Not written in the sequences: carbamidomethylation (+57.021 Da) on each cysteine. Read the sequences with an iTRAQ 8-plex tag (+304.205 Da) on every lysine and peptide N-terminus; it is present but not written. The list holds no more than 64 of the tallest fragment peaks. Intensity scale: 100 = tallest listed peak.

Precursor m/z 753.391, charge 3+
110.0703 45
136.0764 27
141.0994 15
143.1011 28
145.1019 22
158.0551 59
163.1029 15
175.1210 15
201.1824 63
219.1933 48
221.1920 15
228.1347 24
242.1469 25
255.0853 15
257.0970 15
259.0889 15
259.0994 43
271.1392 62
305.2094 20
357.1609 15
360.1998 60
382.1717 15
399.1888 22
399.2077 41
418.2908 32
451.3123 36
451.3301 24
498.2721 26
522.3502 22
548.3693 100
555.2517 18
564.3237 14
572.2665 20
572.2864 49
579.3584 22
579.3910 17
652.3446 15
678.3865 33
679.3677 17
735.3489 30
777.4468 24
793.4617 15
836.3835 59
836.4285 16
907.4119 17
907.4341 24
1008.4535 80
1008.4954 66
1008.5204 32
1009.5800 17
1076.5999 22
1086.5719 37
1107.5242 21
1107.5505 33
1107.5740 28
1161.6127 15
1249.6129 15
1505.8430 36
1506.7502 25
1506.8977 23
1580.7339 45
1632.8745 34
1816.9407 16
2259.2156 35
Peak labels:
| m/z | ion |
|---|---|
| 451.3123 | y1 |
| 522.3502 | y2 |
| 793.4617 | y5 |
| 418.2908 | b1 |
| 678.3865 | b3 |
| 777.4468 | b4 |
| 1086.5719 | b7 |
| 1249.6129 | b8 |
| 1580.7339 | b11 |
| 110.0703 | Imm-H |
| 136.0764 | Imm-Y |
| 305.2094 | cleaved tag |
Suggested sequence: LMEVHGDYSEDVGAK
Chance of being right: 0.99
Share of listed intensity explained: 18% | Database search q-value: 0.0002 | Measured neutral mass: 2257.151 Da

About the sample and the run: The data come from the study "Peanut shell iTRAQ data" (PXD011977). The origin of the sample is Arachis hypogaea. Cleaved with trypsin. For these measurements the instrument was TripleTOF 5600.